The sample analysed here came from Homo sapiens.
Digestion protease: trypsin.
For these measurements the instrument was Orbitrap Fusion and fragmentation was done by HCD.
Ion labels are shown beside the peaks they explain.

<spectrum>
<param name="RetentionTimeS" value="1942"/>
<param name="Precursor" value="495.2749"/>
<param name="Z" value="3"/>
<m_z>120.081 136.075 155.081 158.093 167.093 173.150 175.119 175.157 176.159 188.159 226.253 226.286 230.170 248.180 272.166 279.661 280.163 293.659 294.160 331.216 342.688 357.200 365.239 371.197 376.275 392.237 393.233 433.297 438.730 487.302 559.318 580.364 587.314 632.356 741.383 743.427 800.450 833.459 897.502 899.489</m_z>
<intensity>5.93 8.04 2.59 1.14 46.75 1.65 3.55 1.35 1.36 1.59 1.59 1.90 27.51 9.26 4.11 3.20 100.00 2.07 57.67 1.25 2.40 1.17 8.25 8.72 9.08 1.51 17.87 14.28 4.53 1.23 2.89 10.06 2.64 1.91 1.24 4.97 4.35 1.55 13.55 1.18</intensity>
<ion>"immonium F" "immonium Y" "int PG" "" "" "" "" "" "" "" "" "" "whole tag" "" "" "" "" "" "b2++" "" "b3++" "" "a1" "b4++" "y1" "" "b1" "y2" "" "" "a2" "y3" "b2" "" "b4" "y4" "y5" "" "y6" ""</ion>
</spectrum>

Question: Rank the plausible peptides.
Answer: (tmt)-YH(cam)PGYFGK(tmt) - 0.90

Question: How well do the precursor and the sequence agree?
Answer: The calculated value is m/z 495.2748, and the resulting error is +0.2 ppm.

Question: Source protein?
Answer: Large ribosomal subunit protein uL15 (RPL27A, P46776), residues 48 to 55.

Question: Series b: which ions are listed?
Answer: b1, b2, b3 and b4.

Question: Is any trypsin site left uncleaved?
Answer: Missed sites: 0.